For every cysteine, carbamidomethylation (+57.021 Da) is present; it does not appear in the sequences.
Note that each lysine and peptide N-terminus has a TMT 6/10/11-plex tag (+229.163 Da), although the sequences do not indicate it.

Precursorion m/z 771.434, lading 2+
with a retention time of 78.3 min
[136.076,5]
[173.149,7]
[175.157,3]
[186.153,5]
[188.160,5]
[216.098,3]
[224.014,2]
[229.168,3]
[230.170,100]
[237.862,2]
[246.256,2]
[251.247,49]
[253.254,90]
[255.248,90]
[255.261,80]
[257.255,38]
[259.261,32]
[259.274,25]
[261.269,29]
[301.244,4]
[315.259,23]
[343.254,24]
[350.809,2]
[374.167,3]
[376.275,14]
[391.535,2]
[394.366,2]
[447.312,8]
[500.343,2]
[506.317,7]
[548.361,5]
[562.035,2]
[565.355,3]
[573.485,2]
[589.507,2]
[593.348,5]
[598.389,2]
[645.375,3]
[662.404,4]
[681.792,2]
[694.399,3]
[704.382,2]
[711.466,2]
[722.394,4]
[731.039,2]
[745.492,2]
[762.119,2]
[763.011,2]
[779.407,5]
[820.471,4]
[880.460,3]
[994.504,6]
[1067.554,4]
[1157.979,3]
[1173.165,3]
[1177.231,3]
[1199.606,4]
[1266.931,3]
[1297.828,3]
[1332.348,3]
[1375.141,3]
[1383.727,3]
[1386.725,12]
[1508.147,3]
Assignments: y1 at 376.275; y2 at 447.312; y3 at 548.361; y4 at 662.404; y6 at 820.471; y9 at 1199.606; b1 at 343.254; b2 at 506.317; b3 at 593.348; b4 at 722.394; b5 at 779.407; b6 at 880.460; b7 at 994.504; y4-NH3 at 645.375; b4-H2O at 704.382; a1 at 315.259; a3 at 565.355; a4 at 694.399; imm Y at 136.076; cleaved tag at 230.170
Shortlist:
1. IYSEGTNTAK | near certain
Modified residues: only the fixed ones
Backbone bonds with an ion: 9 of 9
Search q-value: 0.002
Measured neutral mass: 1540.853 Da

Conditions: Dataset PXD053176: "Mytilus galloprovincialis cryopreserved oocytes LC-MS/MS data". Source species: Mytilus galloprovincialis. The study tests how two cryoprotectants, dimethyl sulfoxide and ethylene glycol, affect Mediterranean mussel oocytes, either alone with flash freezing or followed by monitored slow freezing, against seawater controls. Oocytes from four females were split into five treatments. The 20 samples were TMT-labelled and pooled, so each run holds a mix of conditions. Sample conditions: material: oocytes; multiplexed conditions: seawater control, DMSO 1.5 M, ethylene glycol 1.5 M, each cryoprotectant with flash freezing or monitored slow freezing; fraction: 4. For digestion, trypsin was used. The instrument used was LTQ Orbitrap Elite.